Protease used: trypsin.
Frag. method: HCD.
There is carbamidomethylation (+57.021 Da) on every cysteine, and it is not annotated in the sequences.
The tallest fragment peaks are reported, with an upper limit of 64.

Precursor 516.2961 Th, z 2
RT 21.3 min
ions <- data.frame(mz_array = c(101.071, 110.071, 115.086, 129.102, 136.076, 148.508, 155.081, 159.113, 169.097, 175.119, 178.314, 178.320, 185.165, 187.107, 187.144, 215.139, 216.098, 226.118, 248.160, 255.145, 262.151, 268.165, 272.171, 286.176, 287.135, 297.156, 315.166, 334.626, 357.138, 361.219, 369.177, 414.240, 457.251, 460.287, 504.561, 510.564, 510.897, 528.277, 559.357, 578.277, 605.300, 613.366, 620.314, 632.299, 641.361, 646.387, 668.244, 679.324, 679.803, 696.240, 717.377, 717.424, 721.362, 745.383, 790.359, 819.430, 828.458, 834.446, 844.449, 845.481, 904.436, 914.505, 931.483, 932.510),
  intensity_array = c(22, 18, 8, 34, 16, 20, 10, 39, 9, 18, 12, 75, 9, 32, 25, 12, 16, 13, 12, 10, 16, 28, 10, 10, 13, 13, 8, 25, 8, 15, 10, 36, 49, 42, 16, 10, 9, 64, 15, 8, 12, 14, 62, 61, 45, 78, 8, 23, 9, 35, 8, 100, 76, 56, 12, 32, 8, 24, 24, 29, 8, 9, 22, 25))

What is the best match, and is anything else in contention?
* VSQASVVVSR (99%)

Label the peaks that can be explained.
ion	m/z
imm Q	101.071
a2	159.113
b2-H2O	169.097
y1	175.119
b2	187.107
y2	262.151
int. SVV-H2O	268.165
int. SVV	286.176
int. SQA	287.135
b3-H2O	297.156
b3	315.166
y3	361.219
b4-NH3	369.177
y8-H2O^2	414.240
y4	460.287
y5	559.357
y6	646.387
y7	717.424
y8-NH3	828.458
y8	845.481
y9-H2O	914.505
y9	932.510

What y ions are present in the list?
y1, y2, y3, y4, y5, y6, y7, y8 and y9.

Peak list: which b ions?
b2 and b3.